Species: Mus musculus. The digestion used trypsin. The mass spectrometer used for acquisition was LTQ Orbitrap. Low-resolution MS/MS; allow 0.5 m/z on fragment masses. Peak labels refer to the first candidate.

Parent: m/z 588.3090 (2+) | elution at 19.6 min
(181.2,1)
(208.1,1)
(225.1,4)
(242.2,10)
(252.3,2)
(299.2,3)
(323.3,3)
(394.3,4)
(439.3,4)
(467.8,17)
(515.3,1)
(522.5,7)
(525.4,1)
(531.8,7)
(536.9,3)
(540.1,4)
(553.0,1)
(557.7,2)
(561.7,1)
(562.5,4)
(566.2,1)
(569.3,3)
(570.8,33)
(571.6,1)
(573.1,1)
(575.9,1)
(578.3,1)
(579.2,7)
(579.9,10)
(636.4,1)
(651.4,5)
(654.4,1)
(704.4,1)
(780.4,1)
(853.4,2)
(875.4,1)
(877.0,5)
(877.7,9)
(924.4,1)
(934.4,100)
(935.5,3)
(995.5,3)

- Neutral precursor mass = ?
  1174.603 Da = 2 × (m/z − 1.00728).

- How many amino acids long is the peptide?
  11 amino acid residues.

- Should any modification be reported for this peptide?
  Yes, as follows: a heavy SILAC label on R11.

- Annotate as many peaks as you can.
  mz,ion
252.3,y2
323.3,y3
394.3,y4
522.5,y5
651.4,y6
877.7,y8
439.3,y8++
934.4,y9
467.8,y9++
531.8,y10++
242.2,b2
299.2,b3
995.5,b10
225.1,b2-NH3
935.5,y9 iso1

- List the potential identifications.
  LQGPEEQAAAR[Label:13C(6)] [99%]

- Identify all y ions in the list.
  y2, y3, y4, y5, y6, y8, y9 and y10.

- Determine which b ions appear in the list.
  b2, b3 and b10.

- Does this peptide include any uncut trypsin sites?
  The peptide contains none.

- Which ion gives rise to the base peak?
  The m/z 934.4 peak is y9, meaning the last 9 residues (GPEEQAAAR), charge 1+.